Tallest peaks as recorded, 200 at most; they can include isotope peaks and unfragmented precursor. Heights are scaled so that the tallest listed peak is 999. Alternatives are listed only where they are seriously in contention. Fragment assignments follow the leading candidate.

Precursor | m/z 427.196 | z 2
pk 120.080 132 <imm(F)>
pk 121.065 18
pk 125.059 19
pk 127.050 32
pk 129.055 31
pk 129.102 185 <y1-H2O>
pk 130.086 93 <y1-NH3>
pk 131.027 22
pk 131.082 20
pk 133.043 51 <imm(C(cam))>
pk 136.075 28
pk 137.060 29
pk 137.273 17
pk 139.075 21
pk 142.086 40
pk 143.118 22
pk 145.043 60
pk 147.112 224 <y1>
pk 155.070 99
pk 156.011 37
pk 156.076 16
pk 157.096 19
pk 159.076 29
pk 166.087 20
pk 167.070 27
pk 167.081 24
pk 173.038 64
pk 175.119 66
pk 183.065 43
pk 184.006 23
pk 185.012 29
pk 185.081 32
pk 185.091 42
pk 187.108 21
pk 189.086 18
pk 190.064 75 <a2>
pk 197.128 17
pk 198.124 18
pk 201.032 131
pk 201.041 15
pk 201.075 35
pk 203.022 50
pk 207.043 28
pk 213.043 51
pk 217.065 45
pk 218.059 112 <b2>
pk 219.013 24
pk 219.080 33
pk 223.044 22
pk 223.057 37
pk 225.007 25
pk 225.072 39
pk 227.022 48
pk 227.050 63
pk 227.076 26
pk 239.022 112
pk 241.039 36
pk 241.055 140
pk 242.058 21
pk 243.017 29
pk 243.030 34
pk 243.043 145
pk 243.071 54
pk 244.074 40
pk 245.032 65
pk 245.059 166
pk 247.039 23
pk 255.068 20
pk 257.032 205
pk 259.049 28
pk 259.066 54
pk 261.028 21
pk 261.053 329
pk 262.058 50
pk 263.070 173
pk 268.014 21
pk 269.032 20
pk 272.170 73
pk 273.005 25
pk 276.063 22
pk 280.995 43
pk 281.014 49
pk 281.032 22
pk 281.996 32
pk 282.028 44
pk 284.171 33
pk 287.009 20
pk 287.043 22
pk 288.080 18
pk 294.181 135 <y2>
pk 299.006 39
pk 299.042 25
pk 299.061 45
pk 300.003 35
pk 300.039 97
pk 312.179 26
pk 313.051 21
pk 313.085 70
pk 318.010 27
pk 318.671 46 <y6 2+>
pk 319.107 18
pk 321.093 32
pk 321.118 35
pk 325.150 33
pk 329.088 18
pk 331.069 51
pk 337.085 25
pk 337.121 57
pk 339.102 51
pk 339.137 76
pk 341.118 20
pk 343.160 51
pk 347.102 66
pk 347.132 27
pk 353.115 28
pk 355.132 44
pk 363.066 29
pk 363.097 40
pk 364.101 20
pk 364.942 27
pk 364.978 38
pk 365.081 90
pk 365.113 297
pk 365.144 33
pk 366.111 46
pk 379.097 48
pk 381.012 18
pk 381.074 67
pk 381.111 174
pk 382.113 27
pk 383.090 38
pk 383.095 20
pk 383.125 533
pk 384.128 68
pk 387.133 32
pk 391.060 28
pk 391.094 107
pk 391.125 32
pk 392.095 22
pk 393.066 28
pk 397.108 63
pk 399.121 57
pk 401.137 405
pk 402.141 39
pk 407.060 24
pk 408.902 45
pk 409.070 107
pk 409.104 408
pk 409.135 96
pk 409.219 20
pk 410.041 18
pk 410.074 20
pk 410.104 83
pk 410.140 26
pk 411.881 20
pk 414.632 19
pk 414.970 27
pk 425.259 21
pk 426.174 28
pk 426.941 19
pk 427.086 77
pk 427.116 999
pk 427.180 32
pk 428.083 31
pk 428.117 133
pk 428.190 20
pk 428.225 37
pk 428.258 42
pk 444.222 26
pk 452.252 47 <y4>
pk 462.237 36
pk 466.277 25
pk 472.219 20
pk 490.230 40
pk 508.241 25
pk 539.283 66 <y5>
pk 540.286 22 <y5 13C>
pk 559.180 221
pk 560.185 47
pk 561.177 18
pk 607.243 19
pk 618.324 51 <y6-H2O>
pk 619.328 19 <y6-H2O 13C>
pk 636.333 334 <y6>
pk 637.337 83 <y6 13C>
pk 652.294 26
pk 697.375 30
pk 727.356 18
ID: GC(cam)PSGTFK, secure, 98%
Modified residues: carbamidomethylation on C2; Intensity explained: 14%; Bonds covered: 5 of 7; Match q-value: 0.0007; Source protein: Ephrin type-B receptor 2 (EPHB2, P29323); Taxon: Homo sapiens; Precursor neutral mass: 852.377 Da; Residues the ladder does not order: G1-C2, G5-T6

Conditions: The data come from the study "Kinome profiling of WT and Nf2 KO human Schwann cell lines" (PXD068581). Biological source: Homo sapiens. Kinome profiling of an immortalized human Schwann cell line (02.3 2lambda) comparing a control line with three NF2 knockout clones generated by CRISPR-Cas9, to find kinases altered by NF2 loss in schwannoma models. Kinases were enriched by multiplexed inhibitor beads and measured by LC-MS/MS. The sample: strain: hTERT ipn02.3 2lambda Schwann cell line; material: cultured Schwann cells; genotype: NF2 knockout; clone: NF2 knockout clone 3; medium: DMEM with 10% fetal bovine serum; extract: multiplexed kinase inhibitor bead (MIB) enrichment. Digest: trypsin. Instrument: Q Exactive HF, HCD.